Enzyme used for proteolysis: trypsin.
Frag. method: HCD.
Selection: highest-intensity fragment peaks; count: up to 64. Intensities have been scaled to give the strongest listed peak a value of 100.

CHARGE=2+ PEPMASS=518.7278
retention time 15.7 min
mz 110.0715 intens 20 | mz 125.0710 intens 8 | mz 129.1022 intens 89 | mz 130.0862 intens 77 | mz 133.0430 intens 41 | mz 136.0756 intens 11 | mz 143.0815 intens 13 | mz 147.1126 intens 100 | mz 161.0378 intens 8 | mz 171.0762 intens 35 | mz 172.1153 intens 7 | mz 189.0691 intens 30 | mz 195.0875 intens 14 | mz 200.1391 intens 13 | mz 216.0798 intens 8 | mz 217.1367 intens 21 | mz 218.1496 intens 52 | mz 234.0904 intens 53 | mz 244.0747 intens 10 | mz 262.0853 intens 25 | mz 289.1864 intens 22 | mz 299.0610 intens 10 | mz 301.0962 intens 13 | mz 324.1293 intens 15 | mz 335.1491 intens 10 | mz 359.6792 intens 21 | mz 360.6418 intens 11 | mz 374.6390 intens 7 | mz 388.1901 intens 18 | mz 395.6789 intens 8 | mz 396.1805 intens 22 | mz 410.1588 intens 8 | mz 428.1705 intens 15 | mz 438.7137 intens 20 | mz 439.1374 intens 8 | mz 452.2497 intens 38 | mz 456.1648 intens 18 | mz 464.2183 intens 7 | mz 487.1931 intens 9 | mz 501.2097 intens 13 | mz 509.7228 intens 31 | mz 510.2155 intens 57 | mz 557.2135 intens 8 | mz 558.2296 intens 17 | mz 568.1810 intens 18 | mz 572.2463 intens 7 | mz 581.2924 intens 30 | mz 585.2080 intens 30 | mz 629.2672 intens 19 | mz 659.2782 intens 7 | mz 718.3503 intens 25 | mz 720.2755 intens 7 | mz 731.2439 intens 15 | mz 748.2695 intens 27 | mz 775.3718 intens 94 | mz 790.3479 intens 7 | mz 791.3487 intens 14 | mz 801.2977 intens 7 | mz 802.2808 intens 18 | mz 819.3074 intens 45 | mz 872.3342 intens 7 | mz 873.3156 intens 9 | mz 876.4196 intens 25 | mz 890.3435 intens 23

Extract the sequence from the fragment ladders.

The precursor appears at m/z 518.7278 with charge 2+; its neutral mass is 1035.441 Da.

y series, C-terminal residue first, counted from water plus a proton (19.018):
y1 147.1126: +128.0948 = K
y2 218.1496: +71.0370 = A
y3 289.1864: +71.0368 = A
y4 452.2497: +163.0633 = Y
y5 581.2924: +129.0427 = E
y6 718.3503: +137.0579 = H
y7 775.3718: +57.0215 = G
y8 876.4196: +101.0478 = T
Last y -> MH+ (whole peptide): 160.03 = C(+57.02)

Here is the b series, read from the N-terminus and starting from a proton (1.007):
b2 262.0853: +261.0780 = a gap (could be C(+57.02) + T, or M(+15.99) + N, in either order)
b4 456.1648: +194.0795 = a gap (could be G + H, in either order)
b5 585.2080: +129.0432 = E
b6 748.2695: +163.0615 = Y
b7 819.3074: +71.0379 = A
b8 890.3435: +71.0361 = A
Last b ion to whole peptide (MH+, less water): 128.09 = K

It matches C[+57.0215]TGHEYAAK, which is 1035.444 Da by calculation.

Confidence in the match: very strong
Annotation: 110.0715 = imm(H), 129.1022 = y1-H2O, 130.0862 = y1-NH3, 133.0430 = a1, 136.0756 = imm(Y), 143.0815 = int. AA, 147.1126 = y1, 195.0875 = int. GH, 200.1391 = y2-H2O, 218.1496 = y2, 234.0904 = a2, 244.0747 = b2-H2O, 262.0853 = b2, 289.1864 = y3, 301.0962 = b3-H2O, 324.1293 = int. GHE, 359.6792 = y6^2+, 374.6390 = b6^2+, 388.1901 = y7^2+, 410.1588 = b7^2+, 428.1705 = a4, 438.7137 = y8^2+, 452.2497 = y4, 456.1648 = b4, 487.1931 = int. GHEY, 501.2097 = int. HEYA, 509.7228 = p-H2O^2+, 510.2155 = p-NH3^2+, 557.2135 = a5, 581.2924 = y5, 585.2080 = b5, 718.3503 = y6, 720.2755 = a6, 748.2695 = b6, 775.3718 = y7, 801.2977 = b7-H2O, 819.3074 = b7, 872.3342 = b8-H2O, 876.4196 = y8, 890.3435 = b8